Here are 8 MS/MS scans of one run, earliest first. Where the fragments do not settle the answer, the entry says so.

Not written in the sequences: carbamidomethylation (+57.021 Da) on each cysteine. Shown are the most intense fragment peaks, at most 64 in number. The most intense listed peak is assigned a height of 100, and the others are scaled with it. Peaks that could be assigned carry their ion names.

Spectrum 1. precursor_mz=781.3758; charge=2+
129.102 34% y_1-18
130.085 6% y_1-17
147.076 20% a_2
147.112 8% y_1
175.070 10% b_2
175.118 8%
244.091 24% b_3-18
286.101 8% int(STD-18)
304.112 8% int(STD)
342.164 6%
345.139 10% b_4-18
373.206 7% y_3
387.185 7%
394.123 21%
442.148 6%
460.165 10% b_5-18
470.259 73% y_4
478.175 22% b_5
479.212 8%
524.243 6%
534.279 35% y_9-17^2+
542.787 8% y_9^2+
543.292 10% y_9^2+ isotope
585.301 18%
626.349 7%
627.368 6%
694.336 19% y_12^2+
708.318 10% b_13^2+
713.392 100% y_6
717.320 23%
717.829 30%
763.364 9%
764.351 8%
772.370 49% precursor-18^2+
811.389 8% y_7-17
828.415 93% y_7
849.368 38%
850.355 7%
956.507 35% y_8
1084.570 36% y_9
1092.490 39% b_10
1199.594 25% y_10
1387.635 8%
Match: SSSTDQKDSRPPEK
Reliability: 0.99
Theoretical neutral mass: 1560.7380 Da; Bonds covered: 9 of 13; From protein: Neurofilament heavy polypeptide (NEFH, A0A5F7ZGF5); Species: Macaca mulatta

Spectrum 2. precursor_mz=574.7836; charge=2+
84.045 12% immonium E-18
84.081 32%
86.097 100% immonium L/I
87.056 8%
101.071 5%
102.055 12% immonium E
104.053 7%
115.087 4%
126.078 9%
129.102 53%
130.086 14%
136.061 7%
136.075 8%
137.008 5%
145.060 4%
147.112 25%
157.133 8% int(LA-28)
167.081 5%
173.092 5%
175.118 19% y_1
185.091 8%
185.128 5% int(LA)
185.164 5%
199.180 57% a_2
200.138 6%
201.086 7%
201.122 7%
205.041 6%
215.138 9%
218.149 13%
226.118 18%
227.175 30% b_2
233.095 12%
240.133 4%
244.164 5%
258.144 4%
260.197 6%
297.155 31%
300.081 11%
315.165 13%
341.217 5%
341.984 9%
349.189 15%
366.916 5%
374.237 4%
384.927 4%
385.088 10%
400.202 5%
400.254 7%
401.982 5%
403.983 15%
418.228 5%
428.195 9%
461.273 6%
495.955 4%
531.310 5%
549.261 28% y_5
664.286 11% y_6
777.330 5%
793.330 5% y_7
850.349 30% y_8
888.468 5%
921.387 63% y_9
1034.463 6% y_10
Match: LLAGEDGTSER isolated at M+1
Reliability: 0.90
Theoretical neutral mass: 1146.5517 Da; Bonds covered: 7 of 10

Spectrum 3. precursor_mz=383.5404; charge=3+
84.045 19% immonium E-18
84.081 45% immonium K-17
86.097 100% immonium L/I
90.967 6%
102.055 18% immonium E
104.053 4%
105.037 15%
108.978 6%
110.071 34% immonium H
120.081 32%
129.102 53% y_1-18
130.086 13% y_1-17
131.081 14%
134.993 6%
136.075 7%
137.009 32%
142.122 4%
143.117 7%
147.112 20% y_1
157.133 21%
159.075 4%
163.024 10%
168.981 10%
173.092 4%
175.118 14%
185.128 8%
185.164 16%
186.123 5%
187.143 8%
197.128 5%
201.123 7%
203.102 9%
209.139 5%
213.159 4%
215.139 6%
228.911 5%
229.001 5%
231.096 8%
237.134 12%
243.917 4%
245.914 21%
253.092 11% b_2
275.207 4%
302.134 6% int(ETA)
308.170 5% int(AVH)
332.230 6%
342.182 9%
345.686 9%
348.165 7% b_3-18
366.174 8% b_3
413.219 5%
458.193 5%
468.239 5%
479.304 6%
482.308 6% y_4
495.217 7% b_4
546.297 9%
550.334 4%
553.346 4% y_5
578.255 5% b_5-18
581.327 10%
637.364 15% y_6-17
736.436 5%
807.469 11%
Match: HDLETAVHVK
Reliability: 0.99
Theoretical neutral mass: 1147.5986 Da; Bonds covered: 6 of 9
Probable co-eluting peptide: LTEAVSAFGKK (3+), giving b_2 (215.139); y_2 (275.207); y_3 (332.230); y_5 (550.334); y_7 (736.436); y_8 (807.469)

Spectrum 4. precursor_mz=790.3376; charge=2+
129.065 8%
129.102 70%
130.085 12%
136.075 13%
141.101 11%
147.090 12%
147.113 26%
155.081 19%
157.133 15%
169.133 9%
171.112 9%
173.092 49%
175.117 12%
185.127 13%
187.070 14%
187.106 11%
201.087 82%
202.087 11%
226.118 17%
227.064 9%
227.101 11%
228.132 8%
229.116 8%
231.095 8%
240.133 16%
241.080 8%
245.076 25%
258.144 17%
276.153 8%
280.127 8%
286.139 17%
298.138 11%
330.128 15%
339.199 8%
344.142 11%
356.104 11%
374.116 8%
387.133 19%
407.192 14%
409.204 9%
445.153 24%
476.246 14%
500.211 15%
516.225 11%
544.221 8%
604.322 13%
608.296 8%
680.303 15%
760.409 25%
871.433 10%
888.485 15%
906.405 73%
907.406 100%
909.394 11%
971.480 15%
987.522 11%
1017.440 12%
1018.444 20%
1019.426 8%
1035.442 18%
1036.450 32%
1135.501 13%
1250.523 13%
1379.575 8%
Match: no confident match

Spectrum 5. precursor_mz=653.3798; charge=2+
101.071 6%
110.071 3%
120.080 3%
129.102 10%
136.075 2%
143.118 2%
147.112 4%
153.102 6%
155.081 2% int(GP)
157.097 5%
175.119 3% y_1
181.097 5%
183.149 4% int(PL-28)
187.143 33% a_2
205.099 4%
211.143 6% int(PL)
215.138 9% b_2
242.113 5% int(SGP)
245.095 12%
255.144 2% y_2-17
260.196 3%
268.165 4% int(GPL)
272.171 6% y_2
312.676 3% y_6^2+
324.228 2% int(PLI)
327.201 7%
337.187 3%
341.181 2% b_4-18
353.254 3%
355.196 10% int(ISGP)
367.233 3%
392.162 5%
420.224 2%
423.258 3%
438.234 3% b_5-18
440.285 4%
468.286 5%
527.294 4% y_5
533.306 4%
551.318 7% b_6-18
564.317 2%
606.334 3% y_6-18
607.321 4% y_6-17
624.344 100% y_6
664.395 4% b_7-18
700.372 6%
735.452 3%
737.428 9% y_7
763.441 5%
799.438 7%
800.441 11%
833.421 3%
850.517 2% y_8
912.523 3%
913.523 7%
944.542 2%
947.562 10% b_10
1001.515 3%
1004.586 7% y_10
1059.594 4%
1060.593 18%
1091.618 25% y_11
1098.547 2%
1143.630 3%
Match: TISGPLIPPASPR
Reliability: 0.99
Theoretical neutral mass: 1304.7452 Da; Bonds covered: 9 of 12; From protein: WAS/WASL interacting protein family member 3 (WIPF3, A0A1D5RB54); Species: Macaca mulatta
Probable co-eluting peptide: PM[+15.9949]FIVNTNVPR (2+), giving b_2 (245.095); b_3 (392.162); y_6 (700.372); y_7 (799.438); y_8 (912.523); y_9 (1059.594)

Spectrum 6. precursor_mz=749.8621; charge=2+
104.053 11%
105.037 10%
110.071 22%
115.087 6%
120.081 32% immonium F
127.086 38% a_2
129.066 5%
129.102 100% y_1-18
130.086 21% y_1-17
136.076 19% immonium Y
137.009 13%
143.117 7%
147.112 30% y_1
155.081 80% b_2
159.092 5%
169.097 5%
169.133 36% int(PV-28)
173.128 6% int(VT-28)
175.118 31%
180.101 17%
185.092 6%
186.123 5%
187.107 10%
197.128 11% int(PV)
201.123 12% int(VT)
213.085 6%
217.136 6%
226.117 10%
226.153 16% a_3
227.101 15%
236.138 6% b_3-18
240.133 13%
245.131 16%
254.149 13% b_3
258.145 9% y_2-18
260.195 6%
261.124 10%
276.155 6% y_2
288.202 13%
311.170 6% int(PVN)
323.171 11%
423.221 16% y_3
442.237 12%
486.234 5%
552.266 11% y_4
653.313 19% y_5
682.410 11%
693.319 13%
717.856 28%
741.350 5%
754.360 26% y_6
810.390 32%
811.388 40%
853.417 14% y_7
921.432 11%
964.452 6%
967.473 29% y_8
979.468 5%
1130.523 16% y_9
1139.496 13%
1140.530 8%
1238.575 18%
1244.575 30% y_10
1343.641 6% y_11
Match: GPVNYNVTTEFEK isolated at M+1
Reliability: 0.90
Theoretical neutral mass: 1496.7147 Da; Bonds covered: 11 of 12

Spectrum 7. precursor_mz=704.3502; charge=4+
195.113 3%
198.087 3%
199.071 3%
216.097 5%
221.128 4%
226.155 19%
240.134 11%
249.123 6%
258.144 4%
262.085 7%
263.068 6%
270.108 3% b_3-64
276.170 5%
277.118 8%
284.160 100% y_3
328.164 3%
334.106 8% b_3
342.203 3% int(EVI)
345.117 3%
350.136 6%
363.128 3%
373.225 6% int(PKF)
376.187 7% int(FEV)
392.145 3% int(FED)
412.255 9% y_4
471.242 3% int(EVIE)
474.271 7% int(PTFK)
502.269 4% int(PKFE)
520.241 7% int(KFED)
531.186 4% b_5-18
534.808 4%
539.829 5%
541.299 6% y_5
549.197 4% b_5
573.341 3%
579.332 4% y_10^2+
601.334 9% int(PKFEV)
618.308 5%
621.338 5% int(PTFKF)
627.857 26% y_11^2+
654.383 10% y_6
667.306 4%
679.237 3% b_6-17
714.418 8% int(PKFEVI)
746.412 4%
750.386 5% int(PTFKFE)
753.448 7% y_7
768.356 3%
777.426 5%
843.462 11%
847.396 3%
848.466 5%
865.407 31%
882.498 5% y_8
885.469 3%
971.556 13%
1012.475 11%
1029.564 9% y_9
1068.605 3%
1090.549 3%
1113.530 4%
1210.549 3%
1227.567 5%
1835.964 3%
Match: ADM[+15.9949]NTFPTFKFEDPKFEVIEKPPA
Reliability: 0.90
Theoretical neutral mass: 2813.3622 Da; Bonds covered: 11 of 23

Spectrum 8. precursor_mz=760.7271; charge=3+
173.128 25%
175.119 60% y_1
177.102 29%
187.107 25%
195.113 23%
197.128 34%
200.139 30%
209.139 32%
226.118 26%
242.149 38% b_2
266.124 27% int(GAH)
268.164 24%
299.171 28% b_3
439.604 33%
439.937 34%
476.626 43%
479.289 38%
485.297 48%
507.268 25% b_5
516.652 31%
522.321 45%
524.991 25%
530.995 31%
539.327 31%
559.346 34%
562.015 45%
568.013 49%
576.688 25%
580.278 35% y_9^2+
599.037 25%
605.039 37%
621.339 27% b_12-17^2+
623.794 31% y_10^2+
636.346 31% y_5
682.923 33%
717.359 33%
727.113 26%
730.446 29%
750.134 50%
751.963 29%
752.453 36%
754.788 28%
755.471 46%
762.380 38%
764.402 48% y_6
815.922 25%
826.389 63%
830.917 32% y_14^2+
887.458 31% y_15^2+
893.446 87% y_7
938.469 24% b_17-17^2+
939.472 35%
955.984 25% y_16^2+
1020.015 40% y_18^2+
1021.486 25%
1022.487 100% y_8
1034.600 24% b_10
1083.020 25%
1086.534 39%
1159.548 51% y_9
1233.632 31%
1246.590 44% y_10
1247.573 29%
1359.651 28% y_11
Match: LQGAHLTSILSHEEQTFVNR
Reliability: 0.99
Theoretical neutral mass: 2279.1658 Da; Bonds covered: 13 of 19; From protein: Versican core protein (VCAN, A0A5F7ZS71); Species: Macaca mulatta

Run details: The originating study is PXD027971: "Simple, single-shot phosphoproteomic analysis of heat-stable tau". The study's record names Macaca mulatta and Rattus norvegicus. Recorded for this sample: material: dorsolateral prefrontal cortex; time: 28.6 years of age; age group: aged; extract: heat-stable fraction, total lysate (unenriched). The protease used was trypsin. Spectra were acquired on Q Exactive.